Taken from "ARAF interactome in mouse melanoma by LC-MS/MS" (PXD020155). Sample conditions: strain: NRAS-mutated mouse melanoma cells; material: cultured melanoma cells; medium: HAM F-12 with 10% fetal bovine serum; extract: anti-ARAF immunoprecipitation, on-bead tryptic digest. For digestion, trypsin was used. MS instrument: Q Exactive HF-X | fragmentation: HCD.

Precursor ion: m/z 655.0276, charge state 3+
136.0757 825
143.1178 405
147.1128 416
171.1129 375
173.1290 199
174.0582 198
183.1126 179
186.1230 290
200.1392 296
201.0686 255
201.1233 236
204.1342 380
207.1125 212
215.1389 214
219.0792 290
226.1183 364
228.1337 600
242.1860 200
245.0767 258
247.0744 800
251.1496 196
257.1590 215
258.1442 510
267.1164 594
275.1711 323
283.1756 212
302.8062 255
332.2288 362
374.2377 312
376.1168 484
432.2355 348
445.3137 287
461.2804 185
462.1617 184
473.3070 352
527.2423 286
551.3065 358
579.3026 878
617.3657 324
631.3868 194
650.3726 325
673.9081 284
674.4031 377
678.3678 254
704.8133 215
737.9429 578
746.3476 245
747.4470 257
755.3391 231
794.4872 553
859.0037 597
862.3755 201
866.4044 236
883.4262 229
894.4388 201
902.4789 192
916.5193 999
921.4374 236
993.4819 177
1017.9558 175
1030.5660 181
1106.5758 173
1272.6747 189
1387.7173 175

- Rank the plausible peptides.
  1. MDELQLFRGDTVLLKGK [confident, 99%]

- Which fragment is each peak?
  {"147.11": "y1", "186.12": "y2-H2O", "204.13": "y2", "219.08": "a2", "247.07": "b2", "332.23": "y3", "376.12": "b3", "445.31": "y4", "617.37": "y11²⁺", "673.91": "y12²⁺", "737.94": "y13²⁺", "794.49": "y14²⁺", "859.00": "y15²⁺", "916.52": "y16²⁺"}

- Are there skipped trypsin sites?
  2 (after R8 and K15).